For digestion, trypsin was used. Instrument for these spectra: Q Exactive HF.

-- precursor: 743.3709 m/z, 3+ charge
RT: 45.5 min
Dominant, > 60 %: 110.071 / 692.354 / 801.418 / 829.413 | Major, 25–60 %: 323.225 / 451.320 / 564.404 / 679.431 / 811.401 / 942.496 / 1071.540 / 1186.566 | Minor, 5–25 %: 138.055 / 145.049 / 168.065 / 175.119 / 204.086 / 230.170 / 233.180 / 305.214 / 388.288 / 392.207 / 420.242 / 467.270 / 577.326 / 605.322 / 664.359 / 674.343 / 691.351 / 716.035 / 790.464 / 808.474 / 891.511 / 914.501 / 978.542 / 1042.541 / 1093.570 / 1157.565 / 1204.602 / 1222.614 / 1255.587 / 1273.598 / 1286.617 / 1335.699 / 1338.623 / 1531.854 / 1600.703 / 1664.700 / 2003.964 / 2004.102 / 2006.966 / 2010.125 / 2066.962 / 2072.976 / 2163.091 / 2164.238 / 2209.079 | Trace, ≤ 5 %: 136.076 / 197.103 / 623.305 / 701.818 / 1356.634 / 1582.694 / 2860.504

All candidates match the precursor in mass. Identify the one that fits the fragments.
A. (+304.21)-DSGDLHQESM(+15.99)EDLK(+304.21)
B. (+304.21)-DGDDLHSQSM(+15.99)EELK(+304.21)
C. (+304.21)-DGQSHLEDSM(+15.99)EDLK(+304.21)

Best fit: C
b and y ions matched to peaks: 9 for A, 4 for B and 16 for C.

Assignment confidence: 99%
Peak annotations:
b5 829.413
immonium H 110.071
b4 692.354
a5 801.418
b8 1186.566
y1 451.320
b7 1071.540
b6 942.496
y2 564.404
y3 679.431
b5-18 811.401
b3 605.322
y6-64 978.542
y4 808.474
b9 1273.598
b12-64 1600.703
y7-64 1093.570
y8-64 1222.614
b4-18 674.343
whole tag 305.214
y5-64 891.511
b9-18 1255.587
b1 420.242
a6 914.501
b12 1664.700
y8 1286.617
y6 1042.541
y9-64 1335.699
a4 664.359
y7 1157.565
y9-18(2+) 691.351
y4-18 790.464
a3 577.326
b10-64 1356.634
b10-18(2+) 701.818